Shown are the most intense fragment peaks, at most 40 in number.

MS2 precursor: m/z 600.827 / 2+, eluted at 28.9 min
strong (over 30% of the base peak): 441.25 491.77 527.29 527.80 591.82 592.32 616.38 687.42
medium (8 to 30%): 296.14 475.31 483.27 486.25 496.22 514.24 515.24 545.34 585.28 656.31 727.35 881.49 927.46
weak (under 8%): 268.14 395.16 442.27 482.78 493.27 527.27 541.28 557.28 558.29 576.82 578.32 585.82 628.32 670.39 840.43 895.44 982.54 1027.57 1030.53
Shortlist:
1. FATH(+57.02)AAALSVR (prob. 90%)
Chemical formula: C53H85N17O15
Calculated mass: 1199.6411 Da
Source protein: Splicing factor, proline- and glutamine-rich (SFPQ, P23246)
Precursor neutral mass: 1199.639 Da
Identified fragments: 545.34 = y(5) | 616.38 = y(6) | 687.42 = y(7) | 881.49 = y(8) | 441.25 = y(8)++ | 982.54 = y(9) | 491.77 = y(9)++ | 527.29 = y(10)++ | 514.24 = b(4) | 585.28 = b(5) | 656.31 = b(6) | 727.35 = b(7) | 840.43 = b(8) | 927.46 = b(9) | 670.39 = y(7)-NH3 | 482.78 = y(9)-H2O++ | 496.22 = b(4)-H2O | 557.28 = a(5) | 591.82 = p-H2O++ | 592.32 = p-NH3++ | 527.80 = y(10)++ isotope

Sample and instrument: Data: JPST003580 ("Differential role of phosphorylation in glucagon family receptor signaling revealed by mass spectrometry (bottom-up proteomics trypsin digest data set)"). The biological material was derived from Homo sapiens. Experimental condition: strain: FreeStyle 293-F; material: cells; treatment: biotinylated GCGR antagonist; dose: 1 µM; time: 10 min. Cleaved with trypsin.